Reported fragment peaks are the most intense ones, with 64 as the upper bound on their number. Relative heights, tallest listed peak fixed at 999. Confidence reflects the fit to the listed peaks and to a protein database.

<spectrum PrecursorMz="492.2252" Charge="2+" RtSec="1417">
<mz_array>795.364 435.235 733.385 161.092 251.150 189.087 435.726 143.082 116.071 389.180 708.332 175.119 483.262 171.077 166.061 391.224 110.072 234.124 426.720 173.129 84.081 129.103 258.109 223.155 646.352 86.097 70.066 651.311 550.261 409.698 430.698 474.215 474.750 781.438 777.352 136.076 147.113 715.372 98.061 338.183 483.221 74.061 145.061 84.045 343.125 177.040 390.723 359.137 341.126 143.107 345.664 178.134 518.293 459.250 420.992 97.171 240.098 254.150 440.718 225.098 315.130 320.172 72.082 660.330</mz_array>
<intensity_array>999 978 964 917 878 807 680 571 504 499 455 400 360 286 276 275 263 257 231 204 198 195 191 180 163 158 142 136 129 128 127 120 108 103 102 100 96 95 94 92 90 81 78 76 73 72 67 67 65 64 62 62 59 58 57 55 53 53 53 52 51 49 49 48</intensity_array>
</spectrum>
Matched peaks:
175.119 → y1 +R
338.183 → y2 +Y
435.235 → y3 +P
550.261 → y4 +D
651.311 → y5 +T
708.332 → y6 +G
795.364 → y7 +S
189.087 → b2 +ST
320.172 → y2-H2O
345.664 → y6-H2O(2+)
777.352 → y7-H2O
389.180 → y7-H2O(2+)
171.077 → b2-H2O
258.109 → b3-H2O
315.130 → b4-H2O
161.092 → a2
483.221 → precursor-H2O(2+)
145.061 → SG internal
70.066 → imm. P
74.061 → imm. T
136.076 → imm. Y
Possible sequences:
  STSGTDPYR (confident)
Molecular formula: C40H62N12O17; Theoretical neutral mass: 982.4356 Da; Mass error: +0.3 ppm; Intensity explained: 44%; Bonds covered: 7 of 8; Protein's organism: Drosophila melanogaster; Observed mass: 982.436 Da; Order not shown by the fragments: S1-T2

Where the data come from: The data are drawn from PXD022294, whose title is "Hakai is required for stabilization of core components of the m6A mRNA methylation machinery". This sample is of Drosophila melanogaster origin. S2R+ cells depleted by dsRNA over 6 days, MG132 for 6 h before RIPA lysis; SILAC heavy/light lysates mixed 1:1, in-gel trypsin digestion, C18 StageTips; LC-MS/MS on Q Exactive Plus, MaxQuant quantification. Protein digestion was performed with trypsin. The peptide ions were fragmented by HCD; the mass spectrometer was Q Exactive Plus.